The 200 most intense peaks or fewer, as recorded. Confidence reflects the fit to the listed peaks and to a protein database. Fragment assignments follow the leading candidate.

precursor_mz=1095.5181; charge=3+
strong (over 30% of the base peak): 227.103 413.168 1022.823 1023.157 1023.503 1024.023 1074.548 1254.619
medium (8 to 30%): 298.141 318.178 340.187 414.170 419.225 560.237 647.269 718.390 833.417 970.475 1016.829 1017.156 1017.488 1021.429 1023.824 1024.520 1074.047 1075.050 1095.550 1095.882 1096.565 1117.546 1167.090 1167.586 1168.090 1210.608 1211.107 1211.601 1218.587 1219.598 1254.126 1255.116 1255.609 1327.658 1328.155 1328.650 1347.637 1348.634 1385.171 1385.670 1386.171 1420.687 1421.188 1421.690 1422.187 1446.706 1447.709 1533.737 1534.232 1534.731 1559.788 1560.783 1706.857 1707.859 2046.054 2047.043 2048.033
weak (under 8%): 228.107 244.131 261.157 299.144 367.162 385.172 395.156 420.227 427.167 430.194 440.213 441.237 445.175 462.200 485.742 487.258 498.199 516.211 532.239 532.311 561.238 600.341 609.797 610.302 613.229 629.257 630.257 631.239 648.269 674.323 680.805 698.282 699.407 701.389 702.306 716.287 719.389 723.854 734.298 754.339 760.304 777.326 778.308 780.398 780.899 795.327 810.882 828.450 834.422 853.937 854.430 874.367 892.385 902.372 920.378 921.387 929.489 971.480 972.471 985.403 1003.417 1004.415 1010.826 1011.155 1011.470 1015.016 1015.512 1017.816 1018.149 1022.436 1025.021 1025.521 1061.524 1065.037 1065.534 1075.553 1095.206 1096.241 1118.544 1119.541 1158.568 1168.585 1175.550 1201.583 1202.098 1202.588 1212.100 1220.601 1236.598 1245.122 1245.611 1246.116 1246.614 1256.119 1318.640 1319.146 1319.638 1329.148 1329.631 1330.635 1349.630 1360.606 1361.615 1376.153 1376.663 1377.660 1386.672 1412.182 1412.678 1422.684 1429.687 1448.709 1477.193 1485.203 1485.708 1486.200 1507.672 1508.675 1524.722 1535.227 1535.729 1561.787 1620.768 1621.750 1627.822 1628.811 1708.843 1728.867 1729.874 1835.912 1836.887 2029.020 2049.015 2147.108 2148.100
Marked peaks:
mz,ion
261.157,y2 +NK
318.178,y3 +G
419.225,y4 +T
532.311,y5 +I
718.390,y6 +W
833.417,y7 +D
970.475,y8 +H
485.742,y8++
1117.546,y9 +F
1218.587,y10 +T
609.797,y10++
1347.637,y11 +E
674.323,y11++
1446.706,y12 +V
723.854,y12++
1559.788,y13 +L
780.398,y13++
1706.857,y14 +F
853.937,y14++
1835.912,y15 +E
2046.054,y17 +PL
2147.108,y18 +T
1074.047,y18++
1167.090,y19++ +W
1210.608,y20++ +S
1254.126,y21++ +S
1327.658,y22++ +F
1385.171,y23++ +D
1420.687,y24++ +A
1485.203,y25++ +E
1533.737,y26++ +P
1022.823,y26+++
445.175,b4
516.211,b5 +A
631.239,b6 +D
778.308,b7 +F
244.131,y2-NH3
1329.631,y11-H2O
1429.687,y12-NH3
2029.020,y17-NH3
1015.016,y17-NH3++
1065.037,y18-H2O++
1065.534,y18-NH3++
1158.568,y19-NH3++
1245.122,y21-H2O++
1318.640,y22-H2O++
1376.153,y23-H2O++
1412.182,y24-NH3++
1524.722,y26-H2O++
427.167,b4-H2O
498.199,b5-H2O
613.229,b6-H2O
760.304,b7-H2O
227.103,internal PE
298.141,internal PEA
340.187,internal PLE
413.168,internal PEAD
441.237,internal TPLE
462.200,internal SSWT
487.258,internal PLEF
560.237,internal PEADF
600.341,internal PLEFL
647.269,internal PEADFS
699.407,internal PLEFLV
228.107,internal PE isotope
299.144,internal PEA isotope
414.170,internal PEAD isotope
420.227,y4 isotope
561.238,internal PEADF isotope
610.302,y10++ isotope
648.269,internal PEADFS isotope
719.389,y6 isotope
780.899,y13++ isotope
834.422,y7 isotope
971.480,y8 isotope
1015.512,y17-NH3++ isotope
1023.157,y26+++ isotope
1074.548,y18++ isotope
1075.050,y18++ 2nd isotope
1075.553,y18++ 3rd isotope
1118.544,y9 isotope
1119.541,y9 2nd isotope
1167.586,y19++ isotope
1168.090,y19++ 2nd isotope
1168.585,y19++ 3rd isotope
1211.107,y20++ isotope
1211.601,y20++ 2nd isotope
1212.100,y20++ 3rd isotope
1219.598,y10 isotope
1220.601,y10 2nd isotope
1254.619,y21++ isotope
1255.116,y21++ 2nd isotope
1255.609,y21++ 3rd isotope
1319.146,y22-H2O++ isotope
1319.638,y22-H2O++ 2nd isotope
1328.155,y22++ isotope
1328.650,y22++ 2nd isotope
1329.148,y22++ 3rd isotope
1330.635,y11-H2O isotope
1348.634,y11 isotope
1349.630,y11 2nd isotope
1376.663,y23-H2O++ isotope
1385.670,y23++ isotope
1386.171,y23++ 2nd isotope
1386.672,y23++ 3rd isotope
1412.678,y24-NH3++ isotope
1421.188,y24++ isotope
1421.690,y24++ 2nd isotope
1422.187,y24++ 3rd isotope
1447.709,y12 isotope
1448.709,y12 2nd isotope
1485.708,y25++ isotope
1486.200,y25++ 2nd isotope
1534.232,y26++ isotope
1534.731,y26++ 2nd isotope
1535.227,y26++ 3rd isotope
1560.783,y13 isotope
1561.787,y13 2nd isotope
1707.859,y14 isotope
2047.043,y17 isotope
2048.033,y17 2nd isotope
2148.100,y18 isotope
Suggested sequence: SMPEADFSSWTPLEFLVETFHDWITGNK (very high)
PTMs: none
Calculated monoisotopic mass: 3283.5172 Da
Precursor mass error: +4.6 ppm
Bond coverage: 24 of 27
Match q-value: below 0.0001
Neutral mass: 3283.532 Da
Residues whose order the peaks leave open: S1-M2, P12-L13, N27-K28

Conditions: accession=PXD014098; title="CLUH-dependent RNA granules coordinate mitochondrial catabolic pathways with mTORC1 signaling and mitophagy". This one is from Mus musculus. Digestion: trypsin. Mass spectrometer: Q Exactive. Fragmentation method: HCD.